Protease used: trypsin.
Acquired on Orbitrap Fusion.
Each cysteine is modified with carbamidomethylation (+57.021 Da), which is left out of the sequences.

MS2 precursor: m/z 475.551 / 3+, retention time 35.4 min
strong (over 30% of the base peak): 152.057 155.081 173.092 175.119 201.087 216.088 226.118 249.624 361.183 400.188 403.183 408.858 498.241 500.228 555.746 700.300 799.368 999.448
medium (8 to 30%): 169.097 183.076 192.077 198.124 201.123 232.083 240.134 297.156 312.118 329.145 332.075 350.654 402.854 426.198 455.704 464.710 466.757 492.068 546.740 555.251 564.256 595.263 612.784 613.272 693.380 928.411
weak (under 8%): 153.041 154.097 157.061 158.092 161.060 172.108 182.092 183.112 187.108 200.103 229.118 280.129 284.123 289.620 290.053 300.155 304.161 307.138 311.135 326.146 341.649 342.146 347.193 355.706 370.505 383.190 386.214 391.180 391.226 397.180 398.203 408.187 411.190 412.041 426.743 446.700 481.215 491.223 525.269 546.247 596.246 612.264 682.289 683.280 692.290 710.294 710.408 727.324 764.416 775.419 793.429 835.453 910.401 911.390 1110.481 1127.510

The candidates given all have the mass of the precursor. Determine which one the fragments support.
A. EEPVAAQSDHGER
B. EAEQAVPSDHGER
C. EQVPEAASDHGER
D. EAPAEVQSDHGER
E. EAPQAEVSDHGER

E: EAPQAEVSDHGER. b and y ions that find a matching peak: 9 for A, 11 for B, 9 for C, 13 for D and 20 for E.

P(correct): 99%
Identified fragments:
  158.09 y(1)-17
  169.10 int AP
  172.11 int QA-28
  173.09 a(2)
  175.12 y(1)
  183.08 b(2)-18
  187.11 int VS
  198.12 int PQ-28
  200.10 int QA
  201.09 b(2)
  201.12 int EV-28
  226.12 int PQ
  229.12 int EV
  249.62 y(4)^2
  280.13 b(3)-18
  297.16 int APQ
  300.16 int AEV
  304.16 y(2)
  307.14 y(5)^2
  311.14 int QAE-18
  329.15 int QAE
  341.65 y(6)-18^2
  350.65 y(6)^2
  361.18 y(3)
  391.18 y(7)-18^2
  398.20 a(4)
  400.19 y(7)^2
  408.19 b(4)-18
  408.86 y(11)^3
  426.20 b(4)
  455.70 y(8)-18^2
  464.71 y(8)^2
  481.22 y(4)-17
  491.22 y(9)-18^2
  498.24 y(4)
  500.23 y(9)^2
  525.27 int PQAEV
  555.25 y(10)-18^2
  555.75 y(10)-17^2
  564.26 y(10)^2
  595.26 y(5)-18
  596.25 y(5)-17
  612.78 y(11)^2
  613.27 y(5)
  682.29 y(6)-18
  683.28 y(6)-17
  700.30 y(6)
  799.37 y(7)
  910.40 y(8)-18
  911.39 y(8)-17
  928.41 y(8)
  999.45 y(9)
  1110.48 y(10)-17
  1127.51 y(10)